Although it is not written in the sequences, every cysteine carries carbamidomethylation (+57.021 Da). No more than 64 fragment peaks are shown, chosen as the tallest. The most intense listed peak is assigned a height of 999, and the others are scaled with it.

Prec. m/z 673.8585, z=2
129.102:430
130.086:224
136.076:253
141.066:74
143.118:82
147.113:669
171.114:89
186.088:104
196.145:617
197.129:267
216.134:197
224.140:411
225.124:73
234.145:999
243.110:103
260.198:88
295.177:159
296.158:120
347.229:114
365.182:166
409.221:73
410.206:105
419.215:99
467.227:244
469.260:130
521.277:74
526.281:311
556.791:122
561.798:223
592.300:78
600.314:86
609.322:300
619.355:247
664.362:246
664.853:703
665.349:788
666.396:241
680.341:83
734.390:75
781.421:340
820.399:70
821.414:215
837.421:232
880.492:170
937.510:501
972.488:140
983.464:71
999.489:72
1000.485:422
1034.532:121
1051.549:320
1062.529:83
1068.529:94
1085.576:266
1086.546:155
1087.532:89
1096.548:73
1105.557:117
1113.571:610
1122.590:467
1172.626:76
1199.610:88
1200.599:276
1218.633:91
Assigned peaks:
- y1-H2O, 129.102
- y1-NH3, 130.086
- immonium Y, 136.076
- y1, 147.113
- int. AN, 186.088
- a2, 197.129
- y2-H2O, 216.134
- b2, 225.124
- y2, 234.145
- int. ANG, 243.110
- b3, 296.158
- y3, 347.229
- b4, 410.206
- b8^2+, 419.215
- b5, 467.227
- y8^2+, 469.260
- y9^2+, 526.281
- y10^2+, 561.798
- parent-H2O^2+, 664.853
- parent-NH3^2+, 665.349
- y5, 666.396
- y6, 781.421
- b8-NH3, 820.399
- b8, 837.421
- y7, 880.492
- y8, 937.510
- a9, 972.488
- b9-NH3, 983.464
- b9, 1000.485
- y9-NH3, 1034.532
- y9, 1051.549
- a10, 1085.576
- b10-NH3, 1096.548
- y10-NH3, 1105.557
- b10, 1113.571
- y10, 1122.590
- b11, 1200.599
Best hit: [Gln->pyro-Glu]-QLANGVDRYISK
Match probability: 99%
Other possibilities: none
Chemical formula: C59H95N17O19; Mass error: +2.5 ppm; Intensity explained: 72%; Bond coverage: 10 of 11; Protein's organism: Homo sapiens; Residues whose order the peaks leave open: Q1-L2

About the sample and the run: The sample originates from Homo sapiens. Enzyme: trypsin. MS2 fragmentation method: HCD.